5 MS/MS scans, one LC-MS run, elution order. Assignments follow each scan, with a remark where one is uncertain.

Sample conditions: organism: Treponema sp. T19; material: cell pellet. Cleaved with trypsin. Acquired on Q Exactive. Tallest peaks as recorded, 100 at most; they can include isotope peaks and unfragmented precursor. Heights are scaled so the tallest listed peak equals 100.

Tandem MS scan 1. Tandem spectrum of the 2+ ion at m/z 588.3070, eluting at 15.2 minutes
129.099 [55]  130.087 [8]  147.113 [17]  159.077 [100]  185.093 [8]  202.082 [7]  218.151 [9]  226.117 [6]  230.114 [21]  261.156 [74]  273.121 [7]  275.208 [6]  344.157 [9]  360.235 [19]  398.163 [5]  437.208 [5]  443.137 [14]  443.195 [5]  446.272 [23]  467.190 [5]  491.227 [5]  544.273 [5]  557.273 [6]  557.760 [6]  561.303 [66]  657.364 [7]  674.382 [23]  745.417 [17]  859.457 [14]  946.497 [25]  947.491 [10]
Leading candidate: SAASNALN(deam)GNKK
Confidence: probable
Formula: C47H82N16O19 | Calculated mass: 1174.5942 Da | Source protein: Large ribosomal subunit protein uL22 (rplV, A0AA87NNP3) | Position in protein: 60-71 | Observed mass: 1174.599 Da | Residues the ladder does not order: S1-A2, G9-N10
Fragment ions: y1 (147.113) | y2 (275.208) | y4 (446.272) | y5 (561.303) | y6 (674.382) | y7 (745.417) | y8 (859.457) | y9 (946.497) | b2 (159.077) | b3 (230.114) | y1-NH3 (130.087) | y5-NH3 (544.273) | y6-NH3 (657.364) | int SN (202.082) | int ASN (273.121) | int AASN (344.157)

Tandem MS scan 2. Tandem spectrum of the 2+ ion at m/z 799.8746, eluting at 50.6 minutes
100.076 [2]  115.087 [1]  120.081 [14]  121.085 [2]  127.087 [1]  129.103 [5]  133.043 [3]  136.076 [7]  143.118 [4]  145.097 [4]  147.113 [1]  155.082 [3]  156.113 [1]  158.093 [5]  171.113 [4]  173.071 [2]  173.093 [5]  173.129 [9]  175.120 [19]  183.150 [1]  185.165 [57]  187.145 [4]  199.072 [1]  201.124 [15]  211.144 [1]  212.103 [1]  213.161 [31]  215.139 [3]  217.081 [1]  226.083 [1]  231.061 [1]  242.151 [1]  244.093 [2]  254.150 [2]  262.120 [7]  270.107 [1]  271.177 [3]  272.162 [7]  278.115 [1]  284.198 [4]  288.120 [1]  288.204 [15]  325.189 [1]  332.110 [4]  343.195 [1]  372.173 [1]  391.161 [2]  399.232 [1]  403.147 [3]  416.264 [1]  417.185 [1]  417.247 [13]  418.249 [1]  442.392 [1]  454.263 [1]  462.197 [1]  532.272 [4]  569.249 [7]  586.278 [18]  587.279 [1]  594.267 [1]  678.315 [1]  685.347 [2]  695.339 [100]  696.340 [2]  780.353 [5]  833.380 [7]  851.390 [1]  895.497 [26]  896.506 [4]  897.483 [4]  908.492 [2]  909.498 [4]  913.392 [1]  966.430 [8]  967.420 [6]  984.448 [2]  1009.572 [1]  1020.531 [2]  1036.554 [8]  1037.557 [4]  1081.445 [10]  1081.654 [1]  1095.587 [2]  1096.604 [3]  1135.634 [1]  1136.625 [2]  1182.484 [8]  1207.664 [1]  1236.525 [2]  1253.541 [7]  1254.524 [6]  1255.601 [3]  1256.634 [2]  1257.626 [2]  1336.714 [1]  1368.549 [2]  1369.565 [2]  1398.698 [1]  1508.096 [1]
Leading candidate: LVATDDAW(diox)YDELR
Confidence: probable
Formula: C70H103N17O26 | Calculated mass: 1597.7260 Da | Source protein: Phosphate/phosphite/phosphonate ABC transporter, periplasmic binding protein (HMPREF9195_00024, A0AA87TFY4) | Position in protein: 335-347 | Observed mass: 1597.735 Da | Residues the ladder does not order: L1-V2, T4-D6, A7-W8
Fragment ions: y1 (175.120) | y2 (288.204) | y3 (417.247) | y4 (532.272) | y5 (695.339) | y7 (984.448) | b2 (213.161) | b3 (284.198) | y1-NH3 (158.093) | y2-NH3 (271.177) | y3-H2O (399.232) | y5-NH3 (678.315) | y7-H2O (966.430) | y7-NH3 (967.420) | a2 (185.165) | int VA-CO (143.118) | int AT-CO (145.097) | int AT-H2O (155.082) | int VA (171.113) | int AT (173.093) | int TD-H2O (199.072) | int TD (217.081) | int DD (231.061) | int VAT-H2O (254.150) | int ATD-H2O (270.107) | int VAT (272.162) | int ATD (288.120) | int TDD (332.110) | int ATDD (403.147) | Y immonium (136.076) | y3 M+1 (418.249) | y5 M+1 (696.340)

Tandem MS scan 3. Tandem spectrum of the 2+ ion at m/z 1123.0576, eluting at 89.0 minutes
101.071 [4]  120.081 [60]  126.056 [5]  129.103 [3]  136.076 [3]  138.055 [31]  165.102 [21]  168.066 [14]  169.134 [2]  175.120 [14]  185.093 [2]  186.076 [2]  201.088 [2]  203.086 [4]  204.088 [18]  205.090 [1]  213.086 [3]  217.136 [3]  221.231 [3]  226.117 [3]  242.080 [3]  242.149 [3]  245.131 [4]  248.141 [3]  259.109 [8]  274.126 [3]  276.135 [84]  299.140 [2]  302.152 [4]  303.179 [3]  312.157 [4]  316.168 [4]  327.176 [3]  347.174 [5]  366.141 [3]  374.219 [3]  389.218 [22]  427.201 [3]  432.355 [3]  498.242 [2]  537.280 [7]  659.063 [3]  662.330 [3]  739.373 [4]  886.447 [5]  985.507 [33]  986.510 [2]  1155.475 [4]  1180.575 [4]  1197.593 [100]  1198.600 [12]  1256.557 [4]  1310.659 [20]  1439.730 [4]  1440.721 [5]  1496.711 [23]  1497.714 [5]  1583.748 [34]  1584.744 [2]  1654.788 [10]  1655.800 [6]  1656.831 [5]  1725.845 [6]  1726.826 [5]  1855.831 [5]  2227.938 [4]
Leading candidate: unassigned
Observed mass: 2244.101 Da

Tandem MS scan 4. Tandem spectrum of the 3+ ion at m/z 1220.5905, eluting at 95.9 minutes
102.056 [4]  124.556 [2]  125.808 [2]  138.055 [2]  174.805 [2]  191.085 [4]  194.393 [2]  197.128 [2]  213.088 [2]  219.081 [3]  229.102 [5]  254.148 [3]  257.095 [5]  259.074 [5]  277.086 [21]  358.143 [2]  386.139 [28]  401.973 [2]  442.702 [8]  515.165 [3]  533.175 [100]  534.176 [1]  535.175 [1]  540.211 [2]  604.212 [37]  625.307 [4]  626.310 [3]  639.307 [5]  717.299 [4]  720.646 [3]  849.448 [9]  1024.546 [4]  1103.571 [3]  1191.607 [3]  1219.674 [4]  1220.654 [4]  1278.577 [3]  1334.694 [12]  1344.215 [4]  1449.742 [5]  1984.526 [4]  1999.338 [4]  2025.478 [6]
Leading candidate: C(cam)LEM(ox)ALDGTLDGLSASMLTTLDDTLRPLSQNYK with an M+1 precursor
Confidence: possible
Other candidates: C(cam)LEMALDGTLDGLSASM(ox)LTTLDDTLRPLSQNYK with an M+1 precursor - unlikely
Observed mass: 3658.750 Da (M+1 peak)
Fragment ions (top candidate): y5 (639.307) | y7 (849.448) | y11 (1334.694) | y12 (1449.742) | E immonium (102.056)

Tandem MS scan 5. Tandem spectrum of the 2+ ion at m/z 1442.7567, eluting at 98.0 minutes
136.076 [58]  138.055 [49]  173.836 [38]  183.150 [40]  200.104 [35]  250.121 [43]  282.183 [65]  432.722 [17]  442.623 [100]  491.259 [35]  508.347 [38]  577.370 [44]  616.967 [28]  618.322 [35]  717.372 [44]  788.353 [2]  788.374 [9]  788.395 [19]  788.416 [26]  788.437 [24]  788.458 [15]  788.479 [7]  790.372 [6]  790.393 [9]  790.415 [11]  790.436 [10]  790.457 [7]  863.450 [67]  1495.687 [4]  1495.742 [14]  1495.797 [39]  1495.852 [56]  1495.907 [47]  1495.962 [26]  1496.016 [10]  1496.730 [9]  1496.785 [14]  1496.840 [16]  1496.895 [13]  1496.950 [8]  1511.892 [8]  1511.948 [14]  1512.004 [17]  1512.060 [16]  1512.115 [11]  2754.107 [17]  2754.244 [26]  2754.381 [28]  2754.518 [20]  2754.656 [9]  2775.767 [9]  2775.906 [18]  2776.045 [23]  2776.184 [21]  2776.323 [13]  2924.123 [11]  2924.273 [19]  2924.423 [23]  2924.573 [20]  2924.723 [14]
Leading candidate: AGLNYVSC(cam)SSYSVPIALLSIAQAELEK with an M+1 precursor
Confidence: possible
Observed mass: 2883.499 Da (M+1 peak)
Fragment ions: y6 (717.372) | y7 (788.416) | y14 (1495.852) | b6 (618.322) | Y immonium (136.076)